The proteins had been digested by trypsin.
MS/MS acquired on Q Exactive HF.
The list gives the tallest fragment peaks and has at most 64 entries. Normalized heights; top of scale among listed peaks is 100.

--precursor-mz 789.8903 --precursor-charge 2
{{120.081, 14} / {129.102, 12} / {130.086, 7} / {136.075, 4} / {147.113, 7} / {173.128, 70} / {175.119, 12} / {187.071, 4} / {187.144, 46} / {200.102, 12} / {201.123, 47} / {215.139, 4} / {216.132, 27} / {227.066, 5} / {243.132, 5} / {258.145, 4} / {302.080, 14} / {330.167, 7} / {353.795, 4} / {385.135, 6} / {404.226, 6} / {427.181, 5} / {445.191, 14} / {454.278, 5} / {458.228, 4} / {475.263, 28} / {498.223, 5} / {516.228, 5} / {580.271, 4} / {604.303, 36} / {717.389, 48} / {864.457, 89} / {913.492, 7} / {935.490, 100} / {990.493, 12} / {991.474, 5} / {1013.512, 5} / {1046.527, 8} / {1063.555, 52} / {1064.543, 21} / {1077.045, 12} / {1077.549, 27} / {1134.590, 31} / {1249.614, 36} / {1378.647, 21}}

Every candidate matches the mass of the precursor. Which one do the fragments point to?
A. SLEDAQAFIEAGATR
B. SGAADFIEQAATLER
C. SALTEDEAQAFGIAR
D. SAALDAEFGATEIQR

Candidate A. Matches (b and y ions) = 15 for A, 1 for B, 2 for C and 3 for D.

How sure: 99%
Peaks accounted for:
120.081,imm F
173.128,a2
175.119,y1
187.071,internal DA
200.102,internal AQ
201.123,b2
215.139,internal LE-CO
243.132,internal LE
330.167,b3
404.226,y4
427.181,b4-H2O
445.191,b4
458.228,y5-NH3
475.263,y5
498.223,b5-H2O
516.228,b5
604.303,y6
717.389,y7
864.457,y8
935.490,y9
1046.527,y10-NH3
1063.555,y10
1134.590,y11
1249.614,y12
1378.647,y13